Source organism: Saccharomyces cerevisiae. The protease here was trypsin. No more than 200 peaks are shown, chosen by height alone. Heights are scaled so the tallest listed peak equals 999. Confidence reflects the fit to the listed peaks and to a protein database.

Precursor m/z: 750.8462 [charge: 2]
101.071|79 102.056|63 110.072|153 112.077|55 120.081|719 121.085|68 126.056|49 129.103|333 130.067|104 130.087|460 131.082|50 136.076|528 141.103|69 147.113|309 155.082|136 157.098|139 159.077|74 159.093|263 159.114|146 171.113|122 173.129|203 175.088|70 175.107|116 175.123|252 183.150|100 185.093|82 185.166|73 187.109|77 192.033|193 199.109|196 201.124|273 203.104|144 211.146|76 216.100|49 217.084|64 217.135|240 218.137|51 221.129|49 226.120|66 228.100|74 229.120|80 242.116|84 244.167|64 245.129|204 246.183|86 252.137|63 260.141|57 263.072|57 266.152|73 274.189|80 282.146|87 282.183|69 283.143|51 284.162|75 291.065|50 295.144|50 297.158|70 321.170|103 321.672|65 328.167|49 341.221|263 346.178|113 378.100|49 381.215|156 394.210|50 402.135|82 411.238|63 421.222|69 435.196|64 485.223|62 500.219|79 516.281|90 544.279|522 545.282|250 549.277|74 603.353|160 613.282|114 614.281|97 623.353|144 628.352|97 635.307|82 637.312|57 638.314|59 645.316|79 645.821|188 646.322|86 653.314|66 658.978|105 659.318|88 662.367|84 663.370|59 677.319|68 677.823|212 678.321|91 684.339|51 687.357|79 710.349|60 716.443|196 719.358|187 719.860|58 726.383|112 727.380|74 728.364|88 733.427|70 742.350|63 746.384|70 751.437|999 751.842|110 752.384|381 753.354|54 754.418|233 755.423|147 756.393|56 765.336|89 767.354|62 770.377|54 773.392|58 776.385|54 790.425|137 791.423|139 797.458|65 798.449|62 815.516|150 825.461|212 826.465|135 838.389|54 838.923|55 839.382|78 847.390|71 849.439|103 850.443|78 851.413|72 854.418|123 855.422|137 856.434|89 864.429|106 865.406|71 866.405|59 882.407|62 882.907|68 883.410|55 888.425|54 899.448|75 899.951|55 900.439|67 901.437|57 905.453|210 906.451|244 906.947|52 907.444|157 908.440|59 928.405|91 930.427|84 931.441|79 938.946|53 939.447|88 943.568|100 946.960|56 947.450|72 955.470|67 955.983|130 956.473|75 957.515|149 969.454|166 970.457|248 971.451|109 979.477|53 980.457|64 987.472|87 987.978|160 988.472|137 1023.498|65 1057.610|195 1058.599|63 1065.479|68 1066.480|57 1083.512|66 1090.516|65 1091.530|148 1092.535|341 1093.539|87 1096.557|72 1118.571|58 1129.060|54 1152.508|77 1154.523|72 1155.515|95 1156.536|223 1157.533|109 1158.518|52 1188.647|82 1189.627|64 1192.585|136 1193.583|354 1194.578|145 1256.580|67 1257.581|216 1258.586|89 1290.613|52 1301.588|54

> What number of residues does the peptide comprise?
Peptide length = 11 residues.

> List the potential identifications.
FPTWDQLQYM(+15.99)R (prob. 90%)

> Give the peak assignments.
101.07 (imm. Q), 120.08 (imm. F), 121.09 (imm. F isotope), 136.08 (imm. Y), 159.09 (imm. W), 217.14 (a2), 218.14 (a2 isotope), 245.13 (b2), 328.17 (b3-H2O), 346.18 (b3), 421.22 (y3-CH4SO), 485.22 (y3), 549.28 (y4-CH4SO), 613.28 (y4), 645.32 (y10-CH4SO 2+), 662.37 (y5-CH4SO), 663.37 (y5-CH4SO isotope), 677.32 (y10 2+), 742.35 (precursor-NH3 2+), 790.43 (y6-CH4SO), 791.42 (y6-CH4SO isotope), 854.42 (y6), 888.43 (b7), 905.45 (y7-CH4SO), 969.45 (y7), 1091.53 (y8-CH4SO), 1155.52 (y8), 1192.59 (y9-CH4SO), 1256.58 (y9)

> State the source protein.
Putative redox protein FMP46, mitochondrial (FMP46, P36141), residues 50 to 60.

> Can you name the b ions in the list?
b2, b3 and b7.